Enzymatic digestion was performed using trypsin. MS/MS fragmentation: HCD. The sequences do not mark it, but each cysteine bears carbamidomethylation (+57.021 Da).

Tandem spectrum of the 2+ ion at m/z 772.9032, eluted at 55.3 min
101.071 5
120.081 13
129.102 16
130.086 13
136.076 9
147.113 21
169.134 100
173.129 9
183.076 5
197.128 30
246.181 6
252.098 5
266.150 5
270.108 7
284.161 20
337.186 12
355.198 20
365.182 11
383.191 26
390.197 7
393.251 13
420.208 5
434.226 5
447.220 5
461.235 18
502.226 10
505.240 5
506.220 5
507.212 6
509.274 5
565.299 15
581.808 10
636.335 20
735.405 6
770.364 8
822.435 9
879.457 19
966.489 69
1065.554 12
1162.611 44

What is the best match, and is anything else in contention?
(pyro)-QASLPVSGSVAGDFVK, confident

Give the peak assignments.
147.113 y1+ | 246.181 y2+ | 393.251 y3+ | 565.299 y5+ | 636.335 y6+ | 735.405 y7+ | 822.435 y8+ | 879.457 y9+ | 966.489 y10+ | 1065.554 y11+ | 1162.611 y12+ | 581.808 y12++ | 183.076 b2+ | 270.108 b3+ | 383.191 b4+ | 129.102 y1-H2O+ | 130.086 y1-NH3+ | 252.098 b3-H2O+ | 365.182 b4-H2O+ | 355.198 a4+ | 169.134 internal PV-CO | 197.128 internal PV | 266.150 internal PVS-H2O | 284.161 internal PVS | 101.071 imm(Q) | 120.081 imm(F)

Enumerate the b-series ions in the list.
b2, b3 and b4.